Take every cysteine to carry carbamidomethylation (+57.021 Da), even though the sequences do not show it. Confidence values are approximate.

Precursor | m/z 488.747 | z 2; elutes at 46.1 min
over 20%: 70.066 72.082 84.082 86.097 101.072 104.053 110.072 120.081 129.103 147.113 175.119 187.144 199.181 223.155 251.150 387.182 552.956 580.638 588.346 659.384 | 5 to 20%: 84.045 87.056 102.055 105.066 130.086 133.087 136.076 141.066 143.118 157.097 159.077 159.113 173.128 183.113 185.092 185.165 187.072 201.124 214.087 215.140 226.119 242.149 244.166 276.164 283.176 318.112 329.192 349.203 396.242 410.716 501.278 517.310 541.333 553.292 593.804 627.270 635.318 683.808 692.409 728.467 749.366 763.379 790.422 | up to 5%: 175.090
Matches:
* ADMAAQITR - 0.99
PTMs: none | Calculated monoisotopic mass: 975.4808 Da | Explained intensity: 31% | Backbone bonds with an ion: 6 of 8 | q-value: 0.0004 | Peptide ends: one end was not made by the enzyme
Labelled peaks:
imm(Q-17): 84.045
imm(L/I): 86.097
imm(Q): 101.072
imm(M): 104.053
a2: 159.077
y1: 175.119
b2: 187.072
y2: 276.164
b3: 318.112
y4: 517.310
y5: 588.346
y6: 659.384
y7: 790.422

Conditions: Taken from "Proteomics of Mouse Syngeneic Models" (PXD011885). Organism(s): Mus musculus. Sample conditions: strain: EMT6; tumor type: breast cancer; extract: membrane-enriched fraction. The peptides come from proteins digested with trypsin. These are HCD spectra acquired on Q Exactive.